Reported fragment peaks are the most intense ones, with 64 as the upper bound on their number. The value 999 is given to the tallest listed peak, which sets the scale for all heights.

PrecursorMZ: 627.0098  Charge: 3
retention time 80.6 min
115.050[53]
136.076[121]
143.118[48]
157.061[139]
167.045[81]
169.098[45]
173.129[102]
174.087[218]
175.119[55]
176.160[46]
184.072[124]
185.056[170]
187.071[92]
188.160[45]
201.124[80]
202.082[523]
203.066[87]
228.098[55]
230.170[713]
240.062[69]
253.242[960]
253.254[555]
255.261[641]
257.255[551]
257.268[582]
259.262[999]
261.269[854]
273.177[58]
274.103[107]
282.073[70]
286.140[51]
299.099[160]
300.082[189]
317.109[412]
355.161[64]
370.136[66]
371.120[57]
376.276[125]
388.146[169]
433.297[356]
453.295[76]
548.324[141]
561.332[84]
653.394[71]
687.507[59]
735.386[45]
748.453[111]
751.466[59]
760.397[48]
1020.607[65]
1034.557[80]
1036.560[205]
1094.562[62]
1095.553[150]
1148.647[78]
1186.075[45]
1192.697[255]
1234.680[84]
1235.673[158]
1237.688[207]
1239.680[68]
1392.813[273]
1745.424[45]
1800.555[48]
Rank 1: NSDAVSIATDK[TMT6plex]DGK[TMT6plex]
Confidence in the match: very high
Mods: a TMT 6/10/11-plex tag on K11 and a TMT 6/10/11-plex tag on K14
Formula: C73[13C]8H137N19[15N]2O29
Theoretical neutral mass: 1878.0100 Da
Precursor error: -1.3 ppm
Explained intensity: 35%
Bonds covered: 12 of 13
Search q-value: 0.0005
Order taken from the database: N1-S2
Peak annotations: 174.087 = a2; 184.072 = b2-H2O; 185.056 = b2-NH3; 202.082 = b2; 230.170 = whole tag; 274.103 = int(SDA); 286.140 = int(DAV); 299.099 = b3-H2O; 300.082 = b3-NH3; 317.109 = b3; 370.136 = b4-H2O; 371.120 = b4-NH3; 376.276 = y1; 388.146 = b4; 433.297 = y2; 453.295 = y4++; 548.324 = y3; 561.332 = y6++; 653.394 = y8++; 1020.607 = y5; 1192.697 = y7; 1392.813 = y9

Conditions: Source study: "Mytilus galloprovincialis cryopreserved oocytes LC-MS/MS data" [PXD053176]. This one is from Mytilus galloprovincialis. Recorded for this sample: material: oocytes; multiplexed conditions: seawater control, DMSO 1.5 M, ethylene glycol 1.5 M, each cryoprotectant with flash freezing or monitored slow freezing; fraction: 2. Enzyme: trypsin. The instrument used was LTQ Orbitrap Elite.